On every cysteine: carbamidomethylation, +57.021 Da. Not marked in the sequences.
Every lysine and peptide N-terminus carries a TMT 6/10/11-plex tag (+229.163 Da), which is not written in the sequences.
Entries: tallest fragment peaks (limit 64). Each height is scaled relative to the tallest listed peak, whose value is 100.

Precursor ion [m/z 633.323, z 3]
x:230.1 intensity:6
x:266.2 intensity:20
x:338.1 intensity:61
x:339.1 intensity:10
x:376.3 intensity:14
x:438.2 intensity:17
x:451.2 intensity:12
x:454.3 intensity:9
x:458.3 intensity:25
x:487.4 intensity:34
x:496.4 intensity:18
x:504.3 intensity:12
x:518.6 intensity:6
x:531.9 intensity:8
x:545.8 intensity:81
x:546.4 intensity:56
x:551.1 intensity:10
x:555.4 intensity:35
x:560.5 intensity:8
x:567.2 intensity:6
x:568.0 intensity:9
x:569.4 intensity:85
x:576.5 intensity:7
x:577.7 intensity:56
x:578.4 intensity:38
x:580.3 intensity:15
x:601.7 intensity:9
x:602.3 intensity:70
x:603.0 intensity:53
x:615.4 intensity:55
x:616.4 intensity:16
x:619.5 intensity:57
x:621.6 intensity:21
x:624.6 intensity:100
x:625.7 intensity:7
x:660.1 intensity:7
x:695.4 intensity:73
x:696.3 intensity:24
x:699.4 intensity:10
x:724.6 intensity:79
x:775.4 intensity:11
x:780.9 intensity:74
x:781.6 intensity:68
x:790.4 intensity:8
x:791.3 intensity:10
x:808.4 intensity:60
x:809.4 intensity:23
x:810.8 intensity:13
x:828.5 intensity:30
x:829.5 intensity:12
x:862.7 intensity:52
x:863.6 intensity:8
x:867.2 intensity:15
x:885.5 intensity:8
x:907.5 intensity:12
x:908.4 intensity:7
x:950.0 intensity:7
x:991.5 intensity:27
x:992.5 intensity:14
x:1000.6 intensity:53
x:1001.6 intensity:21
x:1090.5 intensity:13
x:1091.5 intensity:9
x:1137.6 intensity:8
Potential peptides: {"IDETSSEVLDELYR": "high"}
Molecular formula: C79[13C]4H133N18[15N]O31; Monoisotopic mass: 1896.9519 Da; Bond coverage: 10 of 13; Specificity: one end was not made by the enzyme
Assigned peaks: 338.1: y2 | 451.2: y3 | 580.3: y4 | 695.4: y5 | 808.4: y6 | 907.5: y7 | 454.3: y7 2+ | 518.6: y8 2+ | 458.3: b2 | 775.4: b5 | 991.5: b7 | 496.4: b7 2+ | 1090.5: b8 | 545.8: b8 2+ | 602.3: b9 2+ | 660.1: b10 2+ | 724.6: b11 2+ | 780.9: b12 2+ | 862.7: b13 2+ | 790.4: y6-H2O | 487.4: b7-H2O 2+ | 696.3: y5 13C | 809.4: y6 13C | 908.4: y7 13C | 992.5: b7 13C | 1091.5: b8 13C

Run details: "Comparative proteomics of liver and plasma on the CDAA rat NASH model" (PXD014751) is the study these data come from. Sampled organism(s): Rattus norvegicus. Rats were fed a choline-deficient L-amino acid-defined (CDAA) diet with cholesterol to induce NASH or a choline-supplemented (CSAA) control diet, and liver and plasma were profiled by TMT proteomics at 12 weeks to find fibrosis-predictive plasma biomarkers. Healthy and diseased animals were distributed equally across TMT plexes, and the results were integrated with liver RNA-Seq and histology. The sample: strain: Han Wistar (RjHan:WI); time: 12 weeks on diet; diet: CDAA and CSAA animals mixed in one TMT plex. Proteins were cut into peptides with trypsin. These are CID spectra acquired on Orbitrap Fusion Lumos. Fragment m/z values are accurate only to about 0.5.